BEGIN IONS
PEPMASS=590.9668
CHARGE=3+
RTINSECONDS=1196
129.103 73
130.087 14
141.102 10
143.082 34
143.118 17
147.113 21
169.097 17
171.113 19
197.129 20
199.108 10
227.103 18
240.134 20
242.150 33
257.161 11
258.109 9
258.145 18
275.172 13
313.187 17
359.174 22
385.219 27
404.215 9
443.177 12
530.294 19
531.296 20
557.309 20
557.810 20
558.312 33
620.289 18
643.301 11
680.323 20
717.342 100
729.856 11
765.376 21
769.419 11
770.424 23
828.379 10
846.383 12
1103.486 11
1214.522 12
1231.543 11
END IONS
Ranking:
#1 AAVAVKQEQEPSEEQK - high
PTMs: none; Elemental formula: C74H123N21O29; Precursor error: -0.6 ppm; Neutral mass: 1769.879 Da; Order not shown by the fragments: E8-Q9, S12-E13
Peak identities: y1 (147.113); y2 (275.172); y3 (404.215); y5 (620.289); y6 (717.342); y6^2 (359.174); y7 (846.383); y9 (1103.486); y10 (1231.543); y11^2 (680.323); y12^2 (729.856); y13^2 (765.376); b2 (143.082); b3 (242.150); b4 (313.187); y1-18 (129.103); y1-17 (130.087); y2-18 (257.161); y2-17 (258.145); y7-18 (828.379); y10-17 (1214.522); AV-28 internal (143.118); AV internal (171.113); EP-28 internal (199.108); EP internal (227.103); QE internal (258.109); EPSE internal (443.177)

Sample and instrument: Material from Sparus aurata was analysed. Sample conditions: material: liver; trial: overcrowding; time: 54 days. Peptides were generated by digestion with trypsin. MS instrument: Q Exactive.